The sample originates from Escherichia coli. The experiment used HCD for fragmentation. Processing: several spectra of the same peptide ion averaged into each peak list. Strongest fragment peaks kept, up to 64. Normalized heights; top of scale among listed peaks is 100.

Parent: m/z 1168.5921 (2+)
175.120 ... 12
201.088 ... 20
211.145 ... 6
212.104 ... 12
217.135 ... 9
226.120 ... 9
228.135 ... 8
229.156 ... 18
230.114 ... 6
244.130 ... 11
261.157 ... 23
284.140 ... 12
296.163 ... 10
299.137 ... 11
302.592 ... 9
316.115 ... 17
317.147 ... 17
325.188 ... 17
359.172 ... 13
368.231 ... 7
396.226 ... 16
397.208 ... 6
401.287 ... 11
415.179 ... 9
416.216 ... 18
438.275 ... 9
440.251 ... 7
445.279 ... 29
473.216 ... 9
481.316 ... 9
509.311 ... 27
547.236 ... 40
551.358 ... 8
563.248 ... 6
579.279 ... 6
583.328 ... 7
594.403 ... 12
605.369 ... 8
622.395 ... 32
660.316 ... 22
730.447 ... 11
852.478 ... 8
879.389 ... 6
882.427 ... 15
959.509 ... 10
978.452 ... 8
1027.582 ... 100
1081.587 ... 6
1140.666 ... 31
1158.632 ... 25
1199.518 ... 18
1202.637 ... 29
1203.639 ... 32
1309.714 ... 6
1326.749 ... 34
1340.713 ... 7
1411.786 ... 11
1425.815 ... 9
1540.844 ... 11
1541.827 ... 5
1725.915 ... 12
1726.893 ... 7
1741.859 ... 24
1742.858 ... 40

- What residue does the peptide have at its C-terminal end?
  Arginine (R).

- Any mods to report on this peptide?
  Yes. On the peptide: dioxidation on Y5.

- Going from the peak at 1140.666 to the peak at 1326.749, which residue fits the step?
  Gap: 186.083 | Match: tryptophan (W) | Residue mass: 186.079

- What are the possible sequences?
  STQVY[Dioxidation]GQDVWLPAETLDLIR (very strong)

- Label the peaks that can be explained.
  175.120 y1; 299.137 b3-H2O; 317.147 b3; 401.287 y3; 416.216 b4; 730.447 y6; 1027.582 y9; 1140.666 y10; 1309.714 y11-NH3; 1326.749 y11; 1425.815 y12; 1540.844 y13; 1541.827 y13 isotope; 1725.915 y15; 1726.893 y15 isotope

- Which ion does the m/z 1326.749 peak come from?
  The identity of the m/z 1326.749 peak is y11: the last 11 residues (WLPAETLDLIR), charge 1+.